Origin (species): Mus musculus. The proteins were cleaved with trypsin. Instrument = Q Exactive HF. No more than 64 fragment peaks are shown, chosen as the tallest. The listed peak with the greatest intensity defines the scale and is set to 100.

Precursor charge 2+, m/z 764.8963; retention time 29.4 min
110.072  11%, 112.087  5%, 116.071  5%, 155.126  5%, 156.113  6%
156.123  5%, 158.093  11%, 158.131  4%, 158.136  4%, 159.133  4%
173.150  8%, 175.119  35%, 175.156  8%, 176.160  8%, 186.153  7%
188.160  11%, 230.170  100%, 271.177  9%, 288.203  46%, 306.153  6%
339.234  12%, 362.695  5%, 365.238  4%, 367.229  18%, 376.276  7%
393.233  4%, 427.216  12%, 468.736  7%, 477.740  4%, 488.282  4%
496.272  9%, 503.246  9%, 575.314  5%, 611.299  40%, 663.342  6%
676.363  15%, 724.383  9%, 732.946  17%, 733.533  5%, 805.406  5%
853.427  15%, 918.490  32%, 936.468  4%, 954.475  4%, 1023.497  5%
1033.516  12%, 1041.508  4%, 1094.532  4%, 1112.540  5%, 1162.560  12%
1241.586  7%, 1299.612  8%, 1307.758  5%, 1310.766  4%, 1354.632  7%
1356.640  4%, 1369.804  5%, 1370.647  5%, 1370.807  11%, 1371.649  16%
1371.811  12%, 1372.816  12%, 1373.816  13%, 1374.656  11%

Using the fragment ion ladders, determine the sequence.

Taking the precursor at m/z 764.8963 with its charge of 2+, we get a neutral mass of 1527.778 Da.

From a start of water plus a proton (19.018), the y ions read from the C-terminal end:
y1 175.119: +156.101 = R
y2 288.203: +113.084 = L/I
y4 488.282: +200.079 = a gap that may be A + E (this step gives no order)
y5 575.314: +87.032 = S
y6 676.363: +101.049 = T
y7 805.406: +129.043 = E
y8 918.490: +113.084 = L/I
y9 1033.516: +115.026 = D
y10 1162.560: +129.044 = E
Beyond the last y ion, up to the whole peptide (MH+): 366.23 = H with the terminal +229.16

Reading the b ions from the N-terminus, with a proton (1.007) as the start:
b1 367.229: +366.222 = H with the terminal +229.16
b2 496.272: +129.043 = E
b3 611.299: +115.027 = D
b4 724.383: +113.084 = L/I
b5 853.427: +129.044 = E
b6 954.475: +101.048 = T
b7 1041.508: +87.033 = S
b8 1112.540: +71.032 = A
b9 1241.586: +129.046 = E
From the final b ion to the whole peptide (MH+ minus water): 269.19 = a gap that may be L/I + R (this step gives no order)

The matched peptide is [TMT6plex]-HEDLETSAELR, calculated mass 1527.773 Da. Caveat: nothing in these steps tells L from I.

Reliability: 99%
Ion assignments: immonium H at 110.072; immonium R-NH3 at 112.087; y1-NH3 at 158.093; y1 at 175.119; whole tag at 230.170; y2-NH3 at 271.177; y2 at 288.203; a1 at 339.234; b1 at 367.229; b5^2 at 427.216; b6-H2O^2 at 468.736; b6^2 at 477.740; y4 at 488.282; b2 at 496.272; y5 at 575.314; b3 at 611.299; y6 at 676.363; b4 at 724.383; y7 at 805.406; b5 at 853.427; y8 at 918.490; b6-H2O at 936.468; b6 at 954.475; b7-H2O at 1023.497; y9 at 1033.516; b7 at 1041.508; b8-H2O at 1094.532; b8 at 1112.540; y10 at 1162.560; b9 at 1241.586